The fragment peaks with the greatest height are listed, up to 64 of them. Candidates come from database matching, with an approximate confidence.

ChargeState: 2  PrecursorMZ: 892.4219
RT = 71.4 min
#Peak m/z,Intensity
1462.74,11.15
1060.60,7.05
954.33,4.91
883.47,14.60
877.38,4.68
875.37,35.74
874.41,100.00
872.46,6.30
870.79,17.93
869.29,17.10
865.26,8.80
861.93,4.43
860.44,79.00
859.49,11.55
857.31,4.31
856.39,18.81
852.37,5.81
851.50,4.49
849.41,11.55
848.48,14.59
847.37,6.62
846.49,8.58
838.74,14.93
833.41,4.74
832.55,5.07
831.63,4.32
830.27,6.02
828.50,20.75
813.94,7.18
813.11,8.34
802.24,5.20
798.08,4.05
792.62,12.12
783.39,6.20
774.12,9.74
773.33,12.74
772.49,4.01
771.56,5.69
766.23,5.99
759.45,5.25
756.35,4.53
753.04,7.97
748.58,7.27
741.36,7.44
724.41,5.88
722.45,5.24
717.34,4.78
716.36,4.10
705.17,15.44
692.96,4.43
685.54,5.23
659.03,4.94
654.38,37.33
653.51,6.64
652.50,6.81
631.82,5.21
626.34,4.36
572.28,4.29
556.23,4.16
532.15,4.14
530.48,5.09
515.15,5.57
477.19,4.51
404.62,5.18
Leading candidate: (tmt)-DQVIYPDSAEDM(ox)R
Estimated confidence: 0.90
Mods: a TMT 6/10/11-plex tag on the N-terminus and oxidation on M12
Molecular formula: C72[13C]4H119N18[15N]O28S
Theoretical neutral mass: 1782.8297 Da
Error: -0.3 ppm
Cleavages seen: 5 of 12
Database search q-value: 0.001
Source protein: ATP-binding cassette sub-family D member 1 (Abcd1, P48410)
Residues: 555-567
Observed mass: 1782.829 Da
Order taken from the database: D1-V3, P6-D7, S8-D11, M12-R13
Explained peaks: 572.28 b3; 685.54 b4; 724.41 y6; 831.63 b5-NH3; 848.48 b5; 883.47 precursor-H2O^2; 1060.60 b7; 1462.74 b11

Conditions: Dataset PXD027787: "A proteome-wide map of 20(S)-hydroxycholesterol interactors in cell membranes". The sample was taken from Mus musculus. Sample conditions: strain: NIH3T3; material: cell lysate; extract: biotinylated 20(S)-hydroxycholesterol probe pulldown; method: TMT6plex labelling, real-time search. Enzyme used for proteolysis: trypsin. The fragmentation method was CID. MS2 resolution: low (0.5 m/z tolerance).